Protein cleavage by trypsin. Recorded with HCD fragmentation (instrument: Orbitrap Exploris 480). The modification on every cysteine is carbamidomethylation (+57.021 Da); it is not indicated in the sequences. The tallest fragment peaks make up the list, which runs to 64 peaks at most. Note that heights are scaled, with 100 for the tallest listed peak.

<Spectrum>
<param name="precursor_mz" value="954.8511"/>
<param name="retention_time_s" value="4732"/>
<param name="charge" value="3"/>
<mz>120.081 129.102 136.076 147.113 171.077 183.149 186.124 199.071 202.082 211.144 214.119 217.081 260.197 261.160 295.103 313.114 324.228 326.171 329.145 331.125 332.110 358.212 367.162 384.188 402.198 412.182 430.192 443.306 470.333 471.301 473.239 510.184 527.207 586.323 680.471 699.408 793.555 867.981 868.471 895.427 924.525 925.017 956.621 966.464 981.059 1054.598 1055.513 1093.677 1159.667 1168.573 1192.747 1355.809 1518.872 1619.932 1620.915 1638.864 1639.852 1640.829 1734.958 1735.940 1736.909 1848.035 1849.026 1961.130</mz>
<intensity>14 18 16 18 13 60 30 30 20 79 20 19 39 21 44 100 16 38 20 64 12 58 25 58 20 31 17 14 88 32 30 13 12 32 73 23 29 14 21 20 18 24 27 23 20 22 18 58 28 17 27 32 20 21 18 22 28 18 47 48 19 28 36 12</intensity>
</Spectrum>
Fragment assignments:
m/z 120.081: F immonium
m/z 129.102: y_1-18
m/z 136.076: Y immonium
m/z 147.113: y_1
m/z 183.149: PL-28 internal
m/z 186.124: NV-28 internal
m/z 199.071: b_2-18
m/z 202.082: SN internal
m/z 211.144: PL internal
m/z 214.119: NV internal
m/z 217.081: b_2
m/z 260.197: y_2
m/z 261.160: LF internal
m/z 313.114: b_3-18
m/z 324.228: LPL internal
m/z 326.171: DPL internal
m/z 329.145: NVD internal
m/z 331.125: b_3
m/z 358.212: PLF internal
m/z 402.198: a_4
m/z 412.182: b_4-18
m/z 430.192: b_4
m/z 470.333: y_4
m/z 473.239: DPLF internal
m/z 527.207: b_5-18
m/z 680.471: y_6
m/z 699.408: PLFLID internal
m/z 793.555: y_7
m/z 867.981: y_14^2
m/z 924.525: y_15^2
m/z 956.621: y_8
m/z 981.059: y_16^2
m/z 1054.598: y_17^2
m/z 1093.677: y_9
m/z 1159.667: y_19^2
m/z 1192.747: y_10
m/z 1355.809: y_11
m/z 1518.872: y_12
m/z 1619.932: y_13
m/z 1734.958: y_14
m/z 1848.035: y_15
m/z 1849.026: y_15 isotope
m/z 1961.130: y_16
Top hit: ESNVDPLFLIDTYYVHYLPLPILK
How sure: 0.99
Modifications: none; Molecular formula: C139H208N28O37; Calculated mass: 2861.5255 Da; Precursor mass error: +2.1 ppm; Explained intensity: 73%; Bond coverage: 19 of 23; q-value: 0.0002; Stretches of unproven order: E1-S2, P6-L7, P19-L20, P21-I22